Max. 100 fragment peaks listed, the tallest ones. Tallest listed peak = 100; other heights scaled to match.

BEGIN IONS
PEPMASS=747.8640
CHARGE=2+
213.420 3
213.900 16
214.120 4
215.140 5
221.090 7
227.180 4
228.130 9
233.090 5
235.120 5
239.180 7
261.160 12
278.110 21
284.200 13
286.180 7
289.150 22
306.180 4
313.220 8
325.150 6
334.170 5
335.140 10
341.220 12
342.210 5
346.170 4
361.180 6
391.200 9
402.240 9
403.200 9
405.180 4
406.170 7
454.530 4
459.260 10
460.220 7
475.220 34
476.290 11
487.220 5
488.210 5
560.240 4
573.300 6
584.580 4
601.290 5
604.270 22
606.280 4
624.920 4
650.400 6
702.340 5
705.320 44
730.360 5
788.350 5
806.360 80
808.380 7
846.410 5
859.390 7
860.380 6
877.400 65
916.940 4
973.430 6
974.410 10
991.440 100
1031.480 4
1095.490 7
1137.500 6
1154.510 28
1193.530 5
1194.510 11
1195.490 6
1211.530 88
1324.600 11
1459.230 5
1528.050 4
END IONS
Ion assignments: 361.180 (y3); 475.220 (y4); 604.270 (y5); 705.320 (y6); 806.360 (y7); 877.400 (y8); 991.440 (y9); 1154.510 (y10); 1211.530 (y11); 606.280 (y11^2); 1324.600 (y12); 284.200 (b3); 341.220 (b4); 788.350 (y7-H2O); 859.390 (y8-H2O); 860.380 (y8-NH3); 973.430 (y9-H2O); 974.410 (y9-NH3); 487.220 (y9-H2O^2); 1137.500 (y10-NH3); 1193.530 (y11-H2O); 1194.510 (y11-NH3); 601.290 (b6-NH3); 221.090 (internal GY); 406.170 (internal GYNA)
Proposed peptide: GLLGYNATTENADR
Conf.: 99%
Elemental formula: C62H99N19O24
Calculated mass: 1493.7110 Da
Precursor error: +1.6 ppm
Explained intensity: 66%
Bond coverage: 10 of 13
Protein match: Alanine--glyoxylate aminotransferase (Agxt, P09139)
Position in protein: 384-397
Protein's organism: Rattus norvegicus
Observed mass: 1493.713 Da
Termini: one end was not made by the enzyme

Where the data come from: Biological source: Rattus norvegicus. Protein digestion was performed with trypsin. These spectra were measured on Q Exactive HF-X.